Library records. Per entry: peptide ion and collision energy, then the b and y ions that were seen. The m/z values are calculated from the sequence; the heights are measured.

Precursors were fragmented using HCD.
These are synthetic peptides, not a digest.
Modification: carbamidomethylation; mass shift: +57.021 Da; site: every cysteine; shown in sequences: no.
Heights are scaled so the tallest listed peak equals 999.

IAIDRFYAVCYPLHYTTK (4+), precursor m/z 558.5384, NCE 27
147.113 ... 71 "y1"; 185.128 ... 319 "b2"; 248.160 ... 19 "y2"; 298.213 ... 89 "b3"; 349.208 ... 19 "y3"; 394.859 ... 12 "y9^3"; 413.239 ... 11 "b4"; 430.237 ... 127 "y7^2"; 511.769 ... 41 "y8^2"; 512.271 ... 70 "y4";
591.784 ... 108 "y9^2"; 606.971 ... 34 "y14^3"; 641.318 ... 66 "y10^2"; 645.314 ... 142 "y15^3"; 649.330 ... 76 "y5"; 676.837 ... 50 "y11^2"; 683.008 ... 999 "y16^3"; 706.687 ... 790 "y17^3"; 716.409 ... 44 "b6"; 758.369 ... 26 "y12^2";
859.467 ... 218 "y7"; 950.509 ... 33 "b8"; 1022.531 ... 36 "y8"; 1182.561 ... 26 "y9"

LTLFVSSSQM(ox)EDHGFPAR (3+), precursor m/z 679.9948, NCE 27
175.119 ... 39 "y1"; 215.139 ... 148 "b2"; 328.223 ... 38 "b3"; 343.209 ... 136 "y3"; 475.292 ... 42 "b4"; 490.277 ... 21 "y4"; 538.235 ... 18 "y9^2"; 547.299 ... 64 "y5"; 574.360 ... 13 "b5"; 602.264 ... 20 "y10^2";
645.780 ... 141 "y11^2"; 684.358 ... 53 "y6"; 689.296 ... 225 "y12^2"; 732.812 ... 999 "y13^2"; 782.346 ... 755 "y14^2"; 799.385 ... 17 "y7"; 855.881 ... 617 "y15^2"; 912.423 ... 395 "y16^2"; 928.427 ... 17 "y8"; 962.947 ... 73 "y17^2";
1075.463 ... 13 "y9"; 1464.617 ... 18 "y13"

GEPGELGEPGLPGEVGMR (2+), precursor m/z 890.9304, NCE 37
175.119 ... 59 "y1"; 187.071 ... 81 "b2"; 284.124 ... 524 "b3"; 306.159 ... 6 "y2"; 341.146 ... 44 "b4"; 363.181 ... 39 "y3"; 462.249 ... 107 "y4"; 470.188 ... 42 "b5"; 506.766 ... 8 "y10^2"; 583.272 ... 107 "b6";
591.292 ... 13 "y5"; 640.294 ... 15 "b7"; 648.313 ... 16 "y6"; 745.366 ... 350 "y7"; 769.336 ... 19 "b8"; 797.898 ... 8 "y16^2"; 858.450 ... 31 "y8"; 915.472 ... 59 "y9"; 1012.524 ... 999 "y10"; 1036.495 ... 6 "b11";
1141.567 ... 55 "y11"; 1198.589 ... 283 "y12"; 1311.673 ... 111 "y13"; 1440.715 ... 17 "y14"; 1497.737 ... 30 "y15"; 1594.789 ... 15 "y16"

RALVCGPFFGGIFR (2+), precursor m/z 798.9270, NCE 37
175.119 ... 999 "y1"; 228.146 ... 67 "b2"; 322.187 ... 98 "y2"; 341.230 ... 120 "b3"; 377.705 ... 88 "b7^2"; 440.298 ... 147 "b4"; 451.239 ... 31 "b8^2"; 492.293 ... 101 "y4"; 524.773 ... 57 "b9^2"; 549.314 ... 132 "y5";
553.284 ... 69 "b10^2"; 600.329 ... 140 "b5"; 657.350 ... 310 "b6"; 696.383 ... 105 "y6"; 843.451 ... 42 "y7"; 901.471 ... 362 "b8"; 940.504 ... 240 "y8"; 997.525 ... 404 "y9"; 1048.540 ... 113 "b9"; 1105.561 ... 101 "b10";
1157.556 ... 532 "y10"; 1162.583 ... 547 "b11"; 1256.625 ... 192 "y11"; 1275.667 ... 153 "b12"; 1369.708 ... 252 "y12"; 1422.735 ... 85 "b13"; 1440.746 ... 359 "y13"

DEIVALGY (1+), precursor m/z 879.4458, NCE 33
182.081 ... 39 "y1"; 239.103 ... 126 "y2"; 245.077 ... 724 "b2"; 352.187 ... 82 "y3"; 358.161 ... 999 "b3"; 423.224 ... 27 "y4"; 457.229 ... 519 "b4"; 522.292 ... 7 "y5"; 528.266 ... 322 "b5"; 641.350 ... 17 "b6";
698.372 ... 11 "b7"

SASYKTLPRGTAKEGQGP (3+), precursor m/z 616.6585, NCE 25
116.071 ... 9 "y1"; 159.076 ... 16 "b2"; 173.092 ... 19 "y2"; 246.108 ... 11 "b3"; 409.172 ... 4 "b4"; 502.780 ... 7 "b9^2"; 537.267 ... 5 "b5"; 549.289 ... 13 "y11^2"; 605.831 ... 11 "y12^2"; 617.333 ... 999 "b12^2";
638.314 ... 5 "b6"; 656.354 ... 69 "y13^2"; 681.380 ... 4 "b13^2"; 720.402 ... 46 "y14^2"; 745.902 ... 4 "b14^2"; 751.398 ... 7 "b7"; 774.412 ... 7 "b15^2"; 801.934 ... 27 "y15^2"; 838.442 ... 19 "b16^2"; 844.416 ... 5 "y9";
845.450 ... 52 "y16^2"; 866.952 ... 13 "b17^2"

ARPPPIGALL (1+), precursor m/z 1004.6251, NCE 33
228.146 ... 104 "b2"; 583.381 ... 81 "y6"; 632.388 ... 13 "b6"; 680.434 ... 347 "y7"; 689.409 ... 21 "b7"; 760.446 ... 27 "b8"; 777.487 ... 999 "y8"; 873.531 ... 51 "b9"

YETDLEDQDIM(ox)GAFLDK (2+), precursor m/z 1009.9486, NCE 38
147.113 ... 257 "y1"; 262.140 ... 639 "y2"; 293.113 ... 999 "b2"; 375.224 ... 386 "y3"; 394.161 ... 110 "b3"; 509.188 ... 205 "b4"; 522.292 ... 547 "y4"; 593.329 ... 135 "y5"; 622.272 ... 29 "b5"; 650.351 ... 544 "y6";
797.386 ... 230 "y7"; 910.470 ... 85 "y8"; 1025.497 ... 75 "y9"; 1153.556 ... 28 "y10"; 1268.583 ... 75 "y11"; 1397.625 ... 18 "y12"

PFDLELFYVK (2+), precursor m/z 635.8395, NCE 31
147.113 ... 999 "y1"; 245.128 ... 169 "b2"; 360.155 ... 164 "b3"; 409.245 ... 92 "y3"; 556.313 ... 133 "y4"; 1026.551 ... 369 "y8"; 1173.619 ... 148 "y9"

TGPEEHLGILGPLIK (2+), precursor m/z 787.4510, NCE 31
147.113 ... 407 "y1"; 159.076 ... 39 "b2"; 256.129 ... 80 "b3"; 260.197 ... 414 "y2"; 373.281 ... 34 "y3"; 385.172 ... 105 "b4"; 467.735 ... 36 "b9^2"; 470.334 ... 315 "y4"; 514.214 ... 116 "b5"; 527.355 ... 568 "y5";
530.847 ... 118 "y10^2"; 552.788 ... 155 "b11^2"; 595.369 ... 56 "y11^2"; 601.314 ... 233 "b12^2"; 640.439 ... 449 "y6"; 651.273 ... 369 "b6"; 657.856 ... 95 "b13^2"; 659.890 ... 23 "y12^2"; 708.417 ... 690 "y13^2"; 714.398 ... 30 "b14^2";
736.927 ... 322 "y14^2"; 753.523 ... 106 "y7"; 764.357 ... 482 "b7"; 810.545 ... 999 "y8"; 821.379 ... 224 "b8"; 923.629 ... 525 "y9"; 934.463 ... 459 "b9"; 1047.547 ... 363 "b10"; 1060.688 ... 564 "y10"; 1104.568 ... 531 "b11";
1189.730 ... 167 "y11"; 1201.621 ... 34 "b12"; 1314.705 ... 325 "b13"; 1318.773 ... 71 "y12"; 1415.826 ... 25 "y13"; 1427.789 ... 123 "b14"

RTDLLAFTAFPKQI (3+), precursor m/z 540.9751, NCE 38
132.102 ... 78 "y1"; 243.158 ... 31 "y4^2"; 243.637 ... 4 "b4^2"; 258.156 ... 11 "b2"; 260.160 ... 178 "y2"; 300.179 ... 23 "b5^2"; 316.692 ... 24 "y5^2"; 335.698 ... 40 "b6^2"; 373.183 ... 377 "b3"; 388.255 ... 134 "y3";
409.232 ... 8 "b7^2"; 459.756 ... 46 "b8^2"; 485.308 ... 569 "y4"; 486.267 ... 591 "b4"; 599.351 ... 657 "b5"; 632.377 ... 172 "y5"; 670.388 ... 999 "b6"; 703.414 ... 51 "y6"; 745.412 ... 23 "b13^2"; 804.461 ... 48 "y7";
817.457 ... 229 "b7"; 918.504 ... 53 "b8"; 951.530 ... 14 "y8"; 989.541 ... 109 "b9"; 1136.610 ... 57 "b10"; 1233.663 ... 6 "b11"

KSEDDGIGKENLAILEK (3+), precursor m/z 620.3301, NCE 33
147.113 ... 565 "y1"; 216.134 ... 80 "b2"; 276.155 ... 395 "y2"; 288.119 ... 26 "b5^2"; 345.177 ... 56 "b3"; 389.239 ... 544 "y3"; 460.204 ... 119 "b4"; 502.324 ... 203 "y4"; 529.316 ... 107 "y9^2"; 530.251 ... 77 "b10^2";
557.827 ... 250 "y10^2"; 573.361 ... 365 "y5"; 575.231 ... 172 "b5"; 587.273 ... 137 "b11^2"; 632.252 ... 168 "b6"; 642.880 ... 294 "y12^2"; 643.815 ... 114 "b12^2"; 679.333 ... 311 "b13^2"; 700.393 ... 182 "y13^2"; 735.875 ... 262 "b14^2";
745.336 ... 387 "b7"; 757.907 ... 152 "y14^2"; 792.417 ... 73 "b15^2"; 800.488 ... 275 "y7"; 802.358 ... 178 "b8"; 822.428 ... 205 "y15^2"; 856.939 ... 142 "b16^2"; 865.944 ... 999 "y16^2"; 929.530 ... 374 "y8"; 1057.625 ... 69 "y9";
1114.647 ... 216 "y10"; 1284.752 ... 25 "y12"; 1286.622 ... 23 "b12"

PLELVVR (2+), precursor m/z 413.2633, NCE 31
175.119 ... 110 "y1"; 211.144 ... 218 "b2"; 274.187 ... 45 "y2"; 340.187 ... 112 "b3"; 373.256 ... 104 "y3"; 453.271 ... 25 "b4"; 486.340 ... 301 "y4"; 552.339 ... 12 "b5"; 615.382 ... 999 "y5"; 728.466 ... 664 "y6"

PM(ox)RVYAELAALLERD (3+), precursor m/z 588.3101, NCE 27
134.045 ... 298 "y1"; 419.188 ... 230 "y3"; 432.208 ... 586 "b7^2"; 488.750 ... 999 "b8^2"; 524.268 ... 565 "b9^2"; 532.273 ... 747 "y4"; 559.787 ... 782 "b10^2"; 645.357 ... 701 "y5"; 716.394 ... 812 "y6"; 787.431 ... 706 "y7";
863.408 ... 312 "b7"; 976.492 ... 210 "b8"; 1047.529 ... 168 "b9"